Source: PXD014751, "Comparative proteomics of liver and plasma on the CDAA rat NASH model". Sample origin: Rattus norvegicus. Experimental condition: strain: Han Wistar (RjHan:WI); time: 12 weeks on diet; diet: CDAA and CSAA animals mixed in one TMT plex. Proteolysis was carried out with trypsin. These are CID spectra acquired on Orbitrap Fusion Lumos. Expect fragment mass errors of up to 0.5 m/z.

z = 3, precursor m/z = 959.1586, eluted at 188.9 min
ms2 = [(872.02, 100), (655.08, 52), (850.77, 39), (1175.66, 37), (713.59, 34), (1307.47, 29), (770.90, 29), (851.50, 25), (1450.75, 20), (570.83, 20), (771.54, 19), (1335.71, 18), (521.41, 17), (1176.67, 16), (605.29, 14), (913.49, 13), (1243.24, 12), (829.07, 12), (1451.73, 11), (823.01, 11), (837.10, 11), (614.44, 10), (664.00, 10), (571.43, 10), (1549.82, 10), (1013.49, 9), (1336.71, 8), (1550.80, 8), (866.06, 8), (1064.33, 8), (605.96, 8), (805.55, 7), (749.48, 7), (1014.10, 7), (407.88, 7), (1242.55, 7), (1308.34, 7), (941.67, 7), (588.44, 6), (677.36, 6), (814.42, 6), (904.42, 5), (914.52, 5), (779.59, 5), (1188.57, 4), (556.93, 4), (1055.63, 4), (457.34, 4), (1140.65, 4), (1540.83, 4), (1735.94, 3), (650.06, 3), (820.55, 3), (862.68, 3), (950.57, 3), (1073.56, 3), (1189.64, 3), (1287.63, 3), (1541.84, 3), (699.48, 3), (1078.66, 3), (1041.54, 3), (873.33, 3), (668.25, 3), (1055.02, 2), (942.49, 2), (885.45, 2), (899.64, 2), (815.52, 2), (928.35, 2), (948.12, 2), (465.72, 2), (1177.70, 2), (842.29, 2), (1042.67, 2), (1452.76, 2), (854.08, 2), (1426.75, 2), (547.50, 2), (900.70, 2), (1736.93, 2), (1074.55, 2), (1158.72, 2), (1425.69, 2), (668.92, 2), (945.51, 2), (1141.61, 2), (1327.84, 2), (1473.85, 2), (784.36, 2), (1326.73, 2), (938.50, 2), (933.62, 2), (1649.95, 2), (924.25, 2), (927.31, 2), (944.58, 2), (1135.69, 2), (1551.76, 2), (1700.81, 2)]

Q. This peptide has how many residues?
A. 21 residues in total.

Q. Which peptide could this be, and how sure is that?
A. (+229.16)-DNFAHVQVSVVDC(+57.02)PDLTK(+229.16)EPF
How sure: 99%

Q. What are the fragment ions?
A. 872.02 is b19³⁺, 655.08 is b10-H2O²⁺, 850.77 is b13²⁺, 1175.66 is y8, 713.59 is b11²⁺, 1307.47 is b19²⁺, 770.90 is b12²⁺, 1450.75 is y10, 570.83 is b8²⁺, 1335.71 is y9, 521.41 is b7²⁺, 1176.67 is y8 M+1, 913.49 is b6, 829.07 is b18³⁺, 1451.73 is y10 M+1, 614.44 is b9²⁺, 664.00 is b10²⁺, 1549.82 is y11, 1013.49 is b16²⁺, 1336.71 is y9 M+1, 1550.80 is y11 M+1, 1064.33 is b17²⁺, 749.48 is y4, 407.88 is b5²⁺, 677.36 is b4, 814.42 is b5, 914.52 is b6 M+1, 457.34 is b6²⁺, 1140.65 is b8, 1540.83 is b12, 1735.94 is y13, 1541.84 is b12 M+1, 1078.66 is y7, 1041.54 is b7, 1055.02 is b17-H2O²⁺, 899.64 is b14²⁺, 815.52 is b5 M+1, 948.12 is b15-H2O²⁺, 1042.67 is b7 M+1, 1736.93 is y13 M+1, 1141.61 is b8 M+1, 1327.84 is b10 M+1, 1326.73 is b10, 1700.81 is b13

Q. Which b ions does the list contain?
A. b4, b5, b6, b7, b8, b9, b10, b11, b12, b13, b14, b16, b17, b18 and b19.